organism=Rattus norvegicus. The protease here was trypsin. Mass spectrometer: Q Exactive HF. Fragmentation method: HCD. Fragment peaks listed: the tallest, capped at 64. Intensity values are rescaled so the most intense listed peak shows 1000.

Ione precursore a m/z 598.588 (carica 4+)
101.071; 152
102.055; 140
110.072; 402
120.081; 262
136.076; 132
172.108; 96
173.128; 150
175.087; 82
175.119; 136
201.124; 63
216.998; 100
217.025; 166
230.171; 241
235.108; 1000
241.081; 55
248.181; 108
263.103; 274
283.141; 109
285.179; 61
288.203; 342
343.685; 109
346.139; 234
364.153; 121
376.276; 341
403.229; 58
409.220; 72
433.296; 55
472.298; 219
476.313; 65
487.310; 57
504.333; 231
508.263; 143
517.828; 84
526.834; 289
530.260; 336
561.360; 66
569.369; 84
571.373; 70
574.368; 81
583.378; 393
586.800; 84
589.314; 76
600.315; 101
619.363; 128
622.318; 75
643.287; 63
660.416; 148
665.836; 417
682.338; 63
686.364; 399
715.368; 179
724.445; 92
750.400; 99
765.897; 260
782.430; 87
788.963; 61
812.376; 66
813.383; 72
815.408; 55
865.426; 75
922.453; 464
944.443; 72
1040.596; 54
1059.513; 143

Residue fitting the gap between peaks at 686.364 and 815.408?
gap=129.044; residue=glutamate (E); residue mass=129.043

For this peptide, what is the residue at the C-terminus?
Arginine (R).

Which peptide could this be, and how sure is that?
1) [TMT6plex]-K[TMT6plex]HQVTLPGQEEPWDIR | 0.99

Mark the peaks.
{"101.071": "Q immonium", "102.055": "E immonium", "110.072": "H immonium", "175.119": "y1+", "230.171": "tag ion", "283.141": "internal PGQ", "288.203": "y2+", "343.685": "y5++", "403.229": "y3+", "476.313": "b4++", "517.828": "b5-H2O++", "526.834": "b5++", "574.368": "b6-H2O++", "583.378": "b6++", "589.314": "y4+", "660.416": "b8++", "686.364": "y5+", "724.445": "b9++", "788.963": "b10++", "815.408": "y6+", "944.443": "y7+"}

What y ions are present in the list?
y1, y2, y3, y4, y5, y6 and y7.

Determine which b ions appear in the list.
b4, b5, b6, b8, b9 and b10.

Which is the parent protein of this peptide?
Ubiquitin-related modifier 1 (Urm1, A0ABK0M1J9), residues 24 to 39 (other genes whose proteins hold it: 1).

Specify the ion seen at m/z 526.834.
The peak at m/z 526.834 belongs to b5++, i.e. the first 5 residues (KHQVT), charge 2+.